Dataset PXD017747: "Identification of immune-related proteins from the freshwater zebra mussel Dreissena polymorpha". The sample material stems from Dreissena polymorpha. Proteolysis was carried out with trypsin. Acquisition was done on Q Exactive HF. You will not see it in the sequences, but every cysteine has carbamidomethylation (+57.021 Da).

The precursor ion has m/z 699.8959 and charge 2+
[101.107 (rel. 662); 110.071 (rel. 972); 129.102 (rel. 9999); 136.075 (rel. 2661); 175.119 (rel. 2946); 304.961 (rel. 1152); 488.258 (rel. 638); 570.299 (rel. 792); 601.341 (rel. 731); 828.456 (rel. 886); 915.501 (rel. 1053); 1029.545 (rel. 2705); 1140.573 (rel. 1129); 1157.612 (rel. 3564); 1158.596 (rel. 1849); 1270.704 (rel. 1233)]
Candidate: KIQNSNLLNQAR 99%
Elemental formula: C58H103N21O19
Theoretical neutral mass: 1397.7739 Da
Backbone bonds with an ion: 6 of 11
Residues whose order the peaks leave open: K1-I2, S5-L7, N9-A11
Assignments:
[101.107 (rel. 662) a1; 110.071 (rel. 972) none; 129.102 (rel. 9999) none; 136.075 (rel. 2661) none; 175.119 (rel. 2946) y1; 304.961 (rel. 1152) none; 488.258 (rel. 638) y4; 570.299 (rel. 792) y10-H2O 2+; 601.341 (rel. 731) y5; 828.456 (rel. 886) none; 915.501 (rel. 1053) y8; 1029.545 (rel. 2705) y9; 1140.573 (rel. 1129) y10-NH3; 1157.612 (rel. 3564) y10; 1158.596 (rel. 1849) none; 1270.704 (rel. 1233) none]